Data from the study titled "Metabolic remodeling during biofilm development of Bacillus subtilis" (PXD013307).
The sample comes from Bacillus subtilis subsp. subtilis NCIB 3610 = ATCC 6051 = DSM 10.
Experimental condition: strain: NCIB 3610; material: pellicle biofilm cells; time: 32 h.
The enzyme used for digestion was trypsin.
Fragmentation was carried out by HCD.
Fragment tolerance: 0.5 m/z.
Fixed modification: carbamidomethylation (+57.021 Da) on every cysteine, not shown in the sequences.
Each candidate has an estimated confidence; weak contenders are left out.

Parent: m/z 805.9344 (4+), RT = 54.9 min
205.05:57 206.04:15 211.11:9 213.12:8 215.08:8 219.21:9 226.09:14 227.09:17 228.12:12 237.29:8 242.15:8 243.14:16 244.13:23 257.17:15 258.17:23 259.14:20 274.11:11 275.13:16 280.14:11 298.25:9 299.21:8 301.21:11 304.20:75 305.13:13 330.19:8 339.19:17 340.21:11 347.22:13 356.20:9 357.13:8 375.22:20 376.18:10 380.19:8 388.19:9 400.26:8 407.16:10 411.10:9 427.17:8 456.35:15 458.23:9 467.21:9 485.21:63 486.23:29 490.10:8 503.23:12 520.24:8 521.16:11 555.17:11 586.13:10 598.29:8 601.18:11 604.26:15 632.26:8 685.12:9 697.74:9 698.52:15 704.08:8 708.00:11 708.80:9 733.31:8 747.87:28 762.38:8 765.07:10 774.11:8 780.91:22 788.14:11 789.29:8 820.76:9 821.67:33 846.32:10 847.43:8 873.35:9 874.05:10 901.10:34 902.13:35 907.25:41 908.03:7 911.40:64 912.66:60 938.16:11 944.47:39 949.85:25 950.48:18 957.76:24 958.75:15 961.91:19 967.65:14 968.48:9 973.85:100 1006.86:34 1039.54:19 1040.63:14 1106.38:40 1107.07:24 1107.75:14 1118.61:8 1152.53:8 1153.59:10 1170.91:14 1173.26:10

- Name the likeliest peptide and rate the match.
  GFVAQTYDKPTVLCFVNQLKPESLPLQK, very strong

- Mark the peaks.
  205.05 (b2); 275.13 (y2); 304.20 (b3); 375.22 (b4); 388.19 (y3); 456.35 (y8^2+); 467.21 (y4-H2O); 485.21 (y4); 503.23 (b5); 598.29 (y5); 604.26 (b6); 901.10 (y15^2+); 911.40 (y8); 1006.86 (y17^2+); 1039.54 (y9); 1040.63 (y9 isotope); 1106.38 (y19^2+); 1152.53 (y10)